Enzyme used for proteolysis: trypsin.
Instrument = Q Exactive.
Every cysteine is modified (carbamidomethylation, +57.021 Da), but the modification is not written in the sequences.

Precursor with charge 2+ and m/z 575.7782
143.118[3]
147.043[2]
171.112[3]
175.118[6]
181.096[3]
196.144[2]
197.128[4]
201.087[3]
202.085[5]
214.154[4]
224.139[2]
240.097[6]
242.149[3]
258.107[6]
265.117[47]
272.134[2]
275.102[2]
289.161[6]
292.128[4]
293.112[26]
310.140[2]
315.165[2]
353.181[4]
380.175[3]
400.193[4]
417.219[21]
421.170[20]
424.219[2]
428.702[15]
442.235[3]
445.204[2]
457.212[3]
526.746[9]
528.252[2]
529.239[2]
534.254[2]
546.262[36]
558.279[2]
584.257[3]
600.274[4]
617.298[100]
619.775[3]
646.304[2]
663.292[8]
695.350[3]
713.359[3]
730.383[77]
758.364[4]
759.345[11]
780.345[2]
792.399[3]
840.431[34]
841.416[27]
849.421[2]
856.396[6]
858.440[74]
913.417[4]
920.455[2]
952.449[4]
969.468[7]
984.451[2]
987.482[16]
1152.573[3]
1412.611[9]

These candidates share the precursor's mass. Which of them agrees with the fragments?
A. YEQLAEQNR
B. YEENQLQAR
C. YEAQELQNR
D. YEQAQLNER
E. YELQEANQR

YEQLAEQNR, option A. Looking at matched b and y ions, we get 11 for A, 4 for B, 6 for C, 6 for D and 8 for E.

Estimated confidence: 99%
Assignments: y(1) at 175.118, int. AE at 201.087, int. QL-CO at 214.154, int. EQ-H2O at 240.097, int. QL at 242.149, int. EQ at 258.107, a(2) at 265.117, y(2)-NH3 at 272.134, b(2)-H2O at 275.102, y(2) at 289.161, b(2) at 293.112, y(3)-NH3 at 400.193, y(3) at 417.219, b(3) at 421.170, y(4)-H2O at 528.252, y(4)-NH3 at 529.239, b(4) at 534.254, y(4) at 546.262, y(5)-NH3 at 600.274, y(5) at 617.298, y(6)-NH3 at 713.359, y(6) at 730.383, y(7)-H2O at 840.431, y(7)-NH3 at 841.416, y(7) at 858.440, y(8)-H2O at 969.468, y(8) at 987.482